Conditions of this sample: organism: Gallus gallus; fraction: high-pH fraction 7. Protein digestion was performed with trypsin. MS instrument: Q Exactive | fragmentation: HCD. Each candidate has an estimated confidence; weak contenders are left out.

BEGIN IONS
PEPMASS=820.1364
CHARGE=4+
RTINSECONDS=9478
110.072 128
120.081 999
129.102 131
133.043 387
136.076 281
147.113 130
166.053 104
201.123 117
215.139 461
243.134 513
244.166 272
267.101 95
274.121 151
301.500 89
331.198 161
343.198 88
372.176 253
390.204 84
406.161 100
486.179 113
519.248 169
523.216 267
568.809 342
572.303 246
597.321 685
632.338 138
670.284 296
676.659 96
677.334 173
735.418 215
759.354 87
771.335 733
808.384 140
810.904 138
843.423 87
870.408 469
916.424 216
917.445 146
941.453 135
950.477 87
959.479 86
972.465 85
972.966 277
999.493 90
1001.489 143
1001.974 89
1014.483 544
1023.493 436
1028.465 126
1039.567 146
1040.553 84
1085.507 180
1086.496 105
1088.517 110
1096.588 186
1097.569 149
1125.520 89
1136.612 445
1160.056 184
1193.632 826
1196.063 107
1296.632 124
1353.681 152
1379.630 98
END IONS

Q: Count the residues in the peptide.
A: Its length is 30 residues.

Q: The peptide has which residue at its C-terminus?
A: Lysine, written K.

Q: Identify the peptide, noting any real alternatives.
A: SC[Carbamidomethyl]THPGELQNGVVHVTDLTFGSAVTFSC[Carbamidomethyl]EK [firm]

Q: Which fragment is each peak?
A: 147.113 (y1), 523.216 (y4), 670.284 (y5), 771.335 (y6), 870.408 (y7), 941.453 (y8), 1028.465 (y9), 1085.507 (y10), 999.493 (y18++), 486.179 (b4), 1379.630 (b13), 808.384 (b15++), 916.424 (b17++), 972.966 (b18++), 1023.493 (b19++), 1125.520 (b21++), 129.102 (y1-H2O), 1014.483 (b19-H2O++), 1088.517 (b20-NH3++), 1160.056 (b22-H2O++), 1196.063 (b23-NH3++), 201.123 (internal-VT), 215.139 (internal-LT), 243.134 (internal-EL), 110.072 (imm(H)), 120.081 (imm(F)), 133.043 (imm(C(cam)))

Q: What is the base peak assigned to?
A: m/z 120.081, ion imm(F), the immonium ion of phenylalanine.